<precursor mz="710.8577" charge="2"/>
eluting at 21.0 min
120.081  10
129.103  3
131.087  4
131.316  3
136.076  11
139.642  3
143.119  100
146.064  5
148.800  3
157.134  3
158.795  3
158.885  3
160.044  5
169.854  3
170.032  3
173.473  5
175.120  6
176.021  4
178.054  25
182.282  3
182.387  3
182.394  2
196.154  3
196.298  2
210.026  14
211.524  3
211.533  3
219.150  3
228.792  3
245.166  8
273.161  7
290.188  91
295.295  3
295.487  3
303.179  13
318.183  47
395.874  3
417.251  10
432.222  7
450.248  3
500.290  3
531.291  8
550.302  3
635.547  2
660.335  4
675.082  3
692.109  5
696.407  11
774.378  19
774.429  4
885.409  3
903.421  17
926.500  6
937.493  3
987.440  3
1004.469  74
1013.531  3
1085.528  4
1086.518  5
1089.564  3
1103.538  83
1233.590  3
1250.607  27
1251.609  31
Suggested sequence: (cam)-IFVTENEVEQR, 0.75; alternatively something unlisted, 0.25
Neutral mass: 1419.701 Da
Assigned peaks:
y1	175.120
y2	303.179
y3	432.222
y4	531.291
y5	660.335
y6	774.378
y7	903.421
y8	1004.469
y9	1103.538
y10	1250.607
b2	318.183
b3	417.251
y7-H2O	885.409
y8-NH3	987.440
y9-H2O	1085.528
y9-NH3	1086.518
y10-NH3	1233.590
b4-H2O	500.290
a1	143.119
a2	290.188
imm(F)	120.081
y10 13C	1251.609

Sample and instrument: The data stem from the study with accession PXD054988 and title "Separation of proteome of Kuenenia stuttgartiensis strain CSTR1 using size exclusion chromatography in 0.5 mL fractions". Source organism: Candidatus Kuenenia stuttgartensis. The digest was prepared with trypsin. Instrument: Orbitrap Fusion; fragmentation: HCD.